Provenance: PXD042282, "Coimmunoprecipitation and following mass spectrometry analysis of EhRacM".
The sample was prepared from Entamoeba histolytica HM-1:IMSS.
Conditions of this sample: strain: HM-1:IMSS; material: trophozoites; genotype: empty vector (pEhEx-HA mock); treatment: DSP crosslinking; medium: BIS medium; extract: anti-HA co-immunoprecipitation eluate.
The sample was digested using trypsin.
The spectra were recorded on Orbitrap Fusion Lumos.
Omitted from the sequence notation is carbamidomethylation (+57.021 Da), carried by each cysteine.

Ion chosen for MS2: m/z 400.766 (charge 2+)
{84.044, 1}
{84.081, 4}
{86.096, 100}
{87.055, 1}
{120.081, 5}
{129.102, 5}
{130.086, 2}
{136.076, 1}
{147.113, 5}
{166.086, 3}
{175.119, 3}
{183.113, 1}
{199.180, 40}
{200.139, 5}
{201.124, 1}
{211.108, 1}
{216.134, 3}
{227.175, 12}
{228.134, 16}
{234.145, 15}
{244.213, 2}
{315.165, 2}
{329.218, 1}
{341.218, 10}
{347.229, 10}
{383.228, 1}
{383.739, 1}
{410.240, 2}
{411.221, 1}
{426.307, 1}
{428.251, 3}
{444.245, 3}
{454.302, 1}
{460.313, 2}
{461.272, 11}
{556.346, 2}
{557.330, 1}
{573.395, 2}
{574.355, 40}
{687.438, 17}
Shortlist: {"LLNILSK": "very low", "LINIISK": "very low", "LLLNLSK": "very low"}
Peak assignments, assuming the first: 147.113 y1 | 234.145 y2 | 347.229 y3 | 460.313 y4 | 574.355 y5 | 687.438 y6 | 227.175 b2 | 341.218 b3 | 454.302 b4 | 129.102 y1-H2O | 130.086 y1-NH3 | 216.134 y2-H2O | 329.218 y3-H2O | 556.346 y5-H2O | 557.330 y5-NH3 | 199.180 a2 | 426.307 a4 | 183.113 int(LS-H2O) | 200.139 int(LN-CO) | 201.124 int(LS) | 228.134 int(LN) | 428.251 int(NILS) | 84.081 imm K-NH3 | 86.096 imm L/I | 87.055 imm N